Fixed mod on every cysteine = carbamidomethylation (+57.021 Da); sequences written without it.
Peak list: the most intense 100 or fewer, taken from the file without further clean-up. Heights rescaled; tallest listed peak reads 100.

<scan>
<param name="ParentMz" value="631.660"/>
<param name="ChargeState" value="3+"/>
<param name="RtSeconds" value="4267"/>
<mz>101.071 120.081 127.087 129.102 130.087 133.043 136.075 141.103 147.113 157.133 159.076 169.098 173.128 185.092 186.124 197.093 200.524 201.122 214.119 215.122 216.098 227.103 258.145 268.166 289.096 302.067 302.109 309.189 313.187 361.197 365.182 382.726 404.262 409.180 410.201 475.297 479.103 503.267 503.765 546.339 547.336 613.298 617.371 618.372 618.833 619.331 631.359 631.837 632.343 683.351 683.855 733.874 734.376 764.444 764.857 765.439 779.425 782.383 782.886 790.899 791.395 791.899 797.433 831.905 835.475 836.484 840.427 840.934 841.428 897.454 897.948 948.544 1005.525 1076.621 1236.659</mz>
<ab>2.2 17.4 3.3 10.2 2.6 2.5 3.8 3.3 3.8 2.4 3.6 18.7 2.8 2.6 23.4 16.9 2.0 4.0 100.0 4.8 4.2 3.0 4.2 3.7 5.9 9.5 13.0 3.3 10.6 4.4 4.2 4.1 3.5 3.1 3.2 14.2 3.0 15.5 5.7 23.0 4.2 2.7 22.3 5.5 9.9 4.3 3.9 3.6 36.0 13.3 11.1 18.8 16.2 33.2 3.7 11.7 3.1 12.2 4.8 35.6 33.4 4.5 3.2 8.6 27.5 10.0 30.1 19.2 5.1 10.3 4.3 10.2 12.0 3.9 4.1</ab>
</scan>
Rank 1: VNVNTECQLAFAAATRK, very strong
Modifications: only the fixed ones
Chemical formula: C80H133N25O26S
Backbone bonds with an ion: 15 of 16
Protein match: Fructose-1,6-bisphosphate aldolase, class II (BSQ49_08535, A0A3Q8CKL4)
Position in protein: 228-244
Organism: Liquorilactobacillus hordei
Residues whose order the peaks leave open: T15-R16
Ion assignments: 101.071 -> immonium Q, 120.081 -> immonium F, 129.102 -> y1-H2O, 130.087 -> y1-NH3, 133.043 -> immonium C(cam), 147.113 -> y1, 186.124 -> a2, 197.093 -> b2-NH3, 214.119 -> b2, 215.122 -> b2 iso1, 216.098 -> int(NT), 289.096 -> int(CQ), 309.189 -> y6 2+, 313.187 -> b3, 382.726 -> y7 2+, 404.262 -> y3, 410.201 -> b4-NH3, 475.297 -> y4, 546.339 -> y5, 617.371 -> y6, 618.372 -> y6 iso1, 618.833 -> y11 2+, 619.331 -> y11 2+ iso1, 683.351 -> y12 2+, 683.855 -> y12 2+ iso1, 733.874 -> y13 2+, 734.376 -> y13 2+ iso1, 764.444 -> y7, 782.383 -> y14-NH3 2+, 782.886 -> y14-NH3 2+ iso1, 790.899 -> y14 2+, 791.395 -> y14 2+ iso1, 791.899 -> y14 2+ iso2, 831.905 -> y15-NH3 2+, 835.475 -> y8, 836.484 -> y8 iso1, 840.427 -> y15 2+, 840.934 -> y15 2+ iso1, 841.428 -> y15 2+ iso2, 897.454 -> y16 2+, 897.948 -> y16 2+ iso1, 948.544 -> y9, 1076.621 -> y10, 1236.659 -> y11

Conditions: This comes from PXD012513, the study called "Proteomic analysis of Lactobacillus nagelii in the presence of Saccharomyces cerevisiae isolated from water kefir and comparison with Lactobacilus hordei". Experimental condition: organism: Liquorilactobacillus hordei; strain: TMW 1.1822; material: whole culture cells; treatment: none (single culture); time: 10 hour; medium: water kefir medium. enzyme=trypsin. Mass spectrometer: Q Exactive HF. Fragmentation method: HCD.